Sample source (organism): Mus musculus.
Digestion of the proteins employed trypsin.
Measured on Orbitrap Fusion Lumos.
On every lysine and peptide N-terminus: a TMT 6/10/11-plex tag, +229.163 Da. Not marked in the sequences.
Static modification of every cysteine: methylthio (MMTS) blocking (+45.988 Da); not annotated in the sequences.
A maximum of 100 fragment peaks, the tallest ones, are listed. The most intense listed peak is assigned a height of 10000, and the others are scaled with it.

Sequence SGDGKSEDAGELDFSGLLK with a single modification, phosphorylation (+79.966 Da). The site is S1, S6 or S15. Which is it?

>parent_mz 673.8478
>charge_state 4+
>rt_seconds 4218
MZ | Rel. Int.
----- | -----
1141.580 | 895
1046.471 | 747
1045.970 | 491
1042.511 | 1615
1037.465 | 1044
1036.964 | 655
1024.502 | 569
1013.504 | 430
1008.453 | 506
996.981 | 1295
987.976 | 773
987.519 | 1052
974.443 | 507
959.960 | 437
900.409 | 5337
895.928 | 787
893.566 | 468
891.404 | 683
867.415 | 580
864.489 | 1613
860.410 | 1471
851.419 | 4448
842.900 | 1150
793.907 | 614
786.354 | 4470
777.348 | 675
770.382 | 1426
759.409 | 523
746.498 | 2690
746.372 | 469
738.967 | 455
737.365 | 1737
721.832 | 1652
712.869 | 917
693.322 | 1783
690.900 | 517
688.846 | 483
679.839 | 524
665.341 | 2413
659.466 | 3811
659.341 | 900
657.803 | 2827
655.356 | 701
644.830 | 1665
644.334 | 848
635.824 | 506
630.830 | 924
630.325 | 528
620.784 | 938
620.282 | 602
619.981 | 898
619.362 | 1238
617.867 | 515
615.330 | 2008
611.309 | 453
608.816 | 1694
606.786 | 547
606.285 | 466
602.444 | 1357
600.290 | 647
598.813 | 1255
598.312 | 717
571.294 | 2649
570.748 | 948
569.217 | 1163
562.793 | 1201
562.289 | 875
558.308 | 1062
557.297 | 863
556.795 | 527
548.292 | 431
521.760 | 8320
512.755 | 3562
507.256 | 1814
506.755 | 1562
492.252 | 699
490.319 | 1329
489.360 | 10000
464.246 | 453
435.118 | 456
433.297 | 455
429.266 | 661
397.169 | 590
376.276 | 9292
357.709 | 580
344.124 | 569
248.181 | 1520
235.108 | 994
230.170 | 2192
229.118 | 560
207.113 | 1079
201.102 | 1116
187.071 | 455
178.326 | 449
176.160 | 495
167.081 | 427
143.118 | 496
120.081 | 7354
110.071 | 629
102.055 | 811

S1 fits b1 at 397.169, b5^2+ at 492.252 and b3 at 569.217; the alternative, S6, fails to. Ion evidence (b8^2+ at 657.803, b11^2+ at 786.354 and b13^2+ at 900.409) fits S1, not S15. The site turns out to be S1: S[Phospho]GDGKSEDAGELDFSGLLK.

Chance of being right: 0.99
Marked peaks: 376.28 -> y1, 489.36 -> y2, 602.44 -> y3, 659.47 -> y4, 746.50 -> y5, 893.57 -> y6, 397.17 -> b1, 569.22 -> b3, 492.25 -> b5^2+, 600.29 -> b7^2+, 657.80 -> b8^2+, 693.32 -> b9^2+, 721.83 -> b10^2+, 786.35 -> b11^2+, 842.90 -> b12^2+, 900.41 -> b13^2+, 1045.97 -> b16^2+, 608.82 -> b8-98^2+, 644.33 -> b9-98^2+, 737.37 -> b11-98^2+, 777.35 -> b11-18^2+, 793.91 -> b12-98^2+, 851.42 -> b13-98^2+, 891.40 -> b13-18^2+, 1008.45 -> b15-18^2+, 996.98 -> b16-98^2+, 1036.96 -> b16-18^2+, 1037.47 -> b16-17^2+, 187.07 -> int(DA), 207.11 -> int(FS-28), 229.12 -> int(LD), 235.11 -> int(FS), 102.06 -> Imm-E, 120.08 -> Imm-F, 230.17 -> intact tag, 1046.47 -> b16^2+ iso1